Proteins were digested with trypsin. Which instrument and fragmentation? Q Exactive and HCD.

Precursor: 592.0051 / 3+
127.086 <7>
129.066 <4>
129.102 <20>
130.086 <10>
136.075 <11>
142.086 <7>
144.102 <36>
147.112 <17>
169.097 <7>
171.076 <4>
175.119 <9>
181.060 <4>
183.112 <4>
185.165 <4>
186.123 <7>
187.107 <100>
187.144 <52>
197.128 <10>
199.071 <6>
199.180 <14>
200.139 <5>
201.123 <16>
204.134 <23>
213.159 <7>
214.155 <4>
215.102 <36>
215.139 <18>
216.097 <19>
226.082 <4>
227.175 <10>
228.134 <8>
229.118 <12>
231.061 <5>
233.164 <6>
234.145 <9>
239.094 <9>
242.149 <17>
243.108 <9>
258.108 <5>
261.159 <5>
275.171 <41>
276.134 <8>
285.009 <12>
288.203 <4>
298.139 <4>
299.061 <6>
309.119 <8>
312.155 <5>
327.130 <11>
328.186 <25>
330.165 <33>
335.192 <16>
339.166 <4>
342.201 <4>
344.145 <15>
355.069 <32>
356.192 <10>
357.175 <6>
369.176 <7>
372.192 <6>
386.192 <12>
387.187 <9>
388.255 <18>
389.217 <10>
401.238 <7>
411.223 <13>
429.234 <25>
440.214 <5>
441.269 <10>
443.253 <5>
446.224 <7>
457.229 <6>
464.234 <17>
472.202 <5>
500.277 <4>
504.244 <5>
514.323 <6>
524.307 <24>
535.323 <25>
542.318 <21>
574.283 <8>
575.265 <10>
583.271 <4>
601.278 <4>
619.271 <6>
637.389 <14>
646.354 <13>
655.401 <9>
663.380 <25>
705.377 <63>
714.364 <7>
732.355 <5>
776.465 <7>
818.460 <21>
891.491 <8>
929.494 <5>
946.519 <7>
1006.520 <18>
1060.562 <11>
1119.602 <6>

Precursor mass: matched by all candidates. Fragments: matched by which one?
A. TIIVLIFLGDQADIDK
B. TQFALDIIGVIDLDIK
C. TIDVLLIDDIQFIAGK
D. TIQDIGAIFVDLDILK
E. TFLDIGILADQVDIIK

C, TIDVLLIDDIQFIAGK.

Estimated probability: 99%
Annotated peaks: 187.107 (y2-NH3), 187.144 (a2), 275.171 (y3), 215.102 (int. DV), 330.165 (b3), 429.234 (b4), 535.323 (y5), 328.186 (int. IDV), 663.380 (y6), 524.307 (b5-H2O), 204.134 (y2), 542.318 (b5), 129.102 (y1-H2O), 215.139 (b2), 1006.520 (y9), 388.255 (y4), 242.149 (int. IQ), 147.112 (y1), 201.123 (int. ID-CO), 344.145 (int. IDD), 199.180 (int. LL-CO), 637.389 (b6-H2O), 646.354 (y6-NH3), 411.223 (b4-H2O), 229.118 (int. ID), 441.269 (int. IDVL), 389.217 (int. IQF), 197.128 (b2-H2O), 130.086 (y1-NH3), 227.175 (int. LL), 655.401 (b6), 891.491 (y8), 276.134 (int. QF), 776.465 (y7), 213.159 (int. VL), 186.123 (y2-H2O), 401.238 (a4), 233.164 (int. FI-CO), 1119.602 (y10), 457.229 (int. LIDD), 357.175 (int. DIQ), 514.323 (a5), 504.244 (int. DIQF), 472.202 (int. DDIQ), 231.061 (int. DD), 312.155 (b3-H2O), 261.159 (int. FI), 185.165 (int. VL-CO), 342.201 (int. LID), 129.066 (int. AG), 214.155 (int. IQ-CO)